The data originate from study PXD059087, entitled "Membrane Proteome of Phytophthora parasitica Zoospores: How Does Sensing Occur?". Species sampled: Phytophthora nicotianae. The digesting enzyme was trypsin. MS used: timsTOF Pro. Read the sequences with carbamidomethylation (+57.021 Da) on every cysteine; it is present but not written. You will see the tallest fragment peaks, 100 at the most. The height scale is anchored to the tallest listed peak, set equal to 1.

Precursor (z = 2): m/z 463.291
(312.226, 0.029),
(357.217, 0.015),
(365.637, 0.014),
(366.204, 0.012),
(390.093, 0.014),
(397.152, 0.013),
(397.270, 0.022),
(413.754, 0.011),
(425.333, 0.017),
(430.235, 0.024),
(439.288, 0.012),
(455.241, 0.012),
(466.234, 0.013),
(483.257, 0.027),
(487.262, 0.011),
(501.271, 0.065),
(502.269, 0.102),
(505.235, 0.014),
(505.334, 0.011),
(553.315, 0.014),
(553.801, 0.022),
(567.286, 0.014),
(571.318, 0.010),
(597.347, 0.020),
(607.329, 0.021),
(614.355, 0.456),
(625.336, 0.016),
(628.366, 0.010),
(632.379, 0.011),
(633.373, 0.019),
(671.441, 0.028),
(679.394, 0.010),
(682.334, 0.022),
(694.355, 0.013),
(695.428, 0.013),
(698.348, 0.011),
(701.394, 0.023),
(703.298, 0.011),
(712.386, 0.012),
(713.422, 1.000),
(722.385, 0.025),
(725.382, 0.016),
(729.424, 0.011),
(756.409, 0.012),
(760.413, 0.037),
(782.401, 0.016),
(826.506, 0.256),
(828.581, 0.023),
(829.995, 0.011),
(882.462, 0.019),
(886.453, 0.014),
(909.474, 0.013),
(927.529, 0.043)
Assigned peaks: 430.235 is y4, 501.271 is y5 +A, 614.355 is y6 +I, 713.422 is y7 +V, 357.217 is y7++, 826.506 is y8 +L, 413.754 is y8++, 312.226 is b3 +VLV, 483.257 is y5-H2O
What it could be:
1) VLVIAEGPK, firm
Elemental formula: C43H76N10O12
Monoisotopic mass: 924.5644 Da
Matched intensity: 70%
Bond coverage: 5 of 8
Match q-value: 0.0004
Neutral mass: 924.567 Da